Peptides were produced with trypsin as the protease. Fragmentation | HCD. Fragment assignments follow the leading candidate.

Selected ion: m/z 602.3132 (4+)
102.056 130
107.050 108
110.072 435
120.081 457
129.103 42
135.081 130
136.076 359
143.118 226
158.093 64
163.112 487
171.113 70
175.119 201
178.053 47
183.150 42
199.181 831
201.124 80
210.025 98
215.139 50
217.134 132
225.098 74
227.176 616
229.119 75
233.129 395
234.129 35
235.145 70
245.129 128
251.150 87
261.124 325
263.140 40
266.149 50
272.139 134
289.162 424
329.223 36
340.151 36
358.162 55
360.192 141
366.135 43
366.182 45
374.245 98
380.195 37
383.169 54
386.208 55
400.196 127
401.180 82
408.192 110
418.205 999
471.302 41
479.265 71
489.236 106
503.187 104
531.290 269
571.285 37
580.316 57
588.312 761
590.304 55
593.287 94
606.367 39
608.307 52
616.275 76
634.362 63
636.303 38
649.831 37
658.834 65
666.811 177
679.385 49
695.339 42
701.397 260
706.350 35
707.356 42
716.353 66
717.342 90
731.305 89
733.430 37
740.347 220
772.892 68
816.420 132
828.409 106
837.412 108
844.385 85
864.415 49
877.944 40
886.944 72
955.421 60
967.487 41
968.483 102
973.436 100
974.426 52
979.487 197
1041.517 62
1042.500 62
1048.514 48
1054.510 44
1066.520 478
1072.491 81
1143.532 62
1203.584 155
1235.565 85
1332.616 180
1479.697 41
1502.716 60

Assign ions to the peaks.
175.12 y1, 289.16 y2, 418.21 y3, 531.29 y4, 266.15 y4++, 588.31 y5, 701.40 y6, 816.42 y7, 979.49 y8, 1066.52 y9, 1203.58 y10, 658.83 y11++, 716.35 y12++, 772.89 y13++, 837.41 y14++, 886.94 y15++, 968.48 y16++, 227.18 b2, 374.25 b3, 471.30 b4, 634.36 b5, 733.43 b6, 158.09 y1-NH3, 272.14 y2-NH3, 400.20 y3-H2O, 401.18 y3-NH3, 571.29 y5-NH3, 1048.51 y9-H2O, 593.29 y10-H2O++, 649.83 y11-H2O++, 828.41 y14-H2O++, 877.94 y15-H2O++, 199.18 a2, 606.37 a5, 143.12 internal-LG-CO, 171.11 internal-LG, 201.12 internal-VE-CO, 217.13 internal-FP-CO, 225.10 internal-HS, 229.12 internal-VE, 233.13 internal-PY-CO, 235.15 internal-YV-CO, 245.13 internal-FP, 251.15 internal-LH, 261.12 internal-PY, 263.14 internal-YV, 340.15 internal-ELD-H2O, 358.16 internal-ELD, 360.19 internal-PYV, 408.19 internal-FPY, 479.27 internal-LDLH, 489.24 internal-PYVE, 503.19 internal-HSYD, 102.06 imm. E, 110.07 imm. H, 120.08 imm. F, 136.08 imm. Y

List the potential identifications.
LIFPYVELDLHSYDLGIENR, secure

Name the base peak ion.
That's y3 at m/z 418.205, in other words the last 3 residues (ENR), charge 1+.